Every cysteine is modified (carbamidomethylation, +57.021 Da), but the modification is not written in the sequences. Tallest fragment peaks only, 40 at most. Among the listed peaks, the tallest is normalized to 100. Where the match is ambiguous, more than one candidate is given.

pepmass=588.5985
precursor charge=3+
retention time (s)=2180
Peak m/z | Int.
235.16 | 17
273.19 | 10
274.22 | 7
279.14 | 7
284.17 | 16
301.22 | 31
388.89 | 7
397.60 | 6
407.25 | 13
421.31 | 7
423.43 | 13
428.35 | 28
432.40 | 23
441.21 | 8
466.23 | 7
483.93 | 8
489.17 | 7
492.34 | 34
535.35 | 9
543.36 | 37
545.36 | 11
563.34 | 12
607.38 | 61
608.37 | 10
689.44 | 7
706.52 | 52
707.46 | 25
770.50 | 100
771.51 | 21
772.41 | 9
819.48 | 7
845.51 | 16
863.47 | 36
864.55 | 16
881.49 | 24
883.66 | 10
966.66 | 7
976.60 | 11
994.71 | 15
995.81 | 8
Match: YHPHGDSSIYDAM(+15.99)VR, 99%
Modifications: oxidation on M13
Chemical formula: C76H110N22O25S
Theoretical neutral mass: 1762.7733 Da
Mass error: +0.2 ppm
Intensity explained: 59%
Backbone bonds with an ion: 7 of 14
Observed mass: 1762.774 Da
Order not shown by the fragments: Y1-H2, P3-H4, G5-S8, M13-R15
Labelled peaks:
ion	m/z
y6+	770.50
y5+	607.38
b8-H2O+	863.47
y4+	492.34
b2+	301.22
b8+	881.49
b8-H2O++	432.40
y6+ isotope	771.51
b8-H2O+ isotope	864.55
b9+	994.71
b9-H2O+	976.60
y5+ isotope	608.37
y7+	883.66
a2+	273.19
b4+	535.35
b8++	441.21
b9+ isotope	995.81
y3+	421.31
b6-H2O+	689.44
b7-H2O++	388.89

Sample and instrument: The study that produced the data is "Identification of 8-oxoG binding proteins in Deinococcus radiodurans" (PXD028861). Sample source (organism): Deinococcus radiodurans R1 = ATCC 13939 = DSM 20539. Sample conditions: strain: R1 (ATCC 13939); material: whole-cell lysate; genotype: wild type; treatment: 8-oxoG-modified RNA bait; medium: TGY; time: harvested at OD600 0.8; extract: RNA affinity pull-down eluate. Peptides were generated by digestion with trypsin. The fragments were produced by HCD. Fragments were measured at unit resolution, so match them within 0.5 m/z.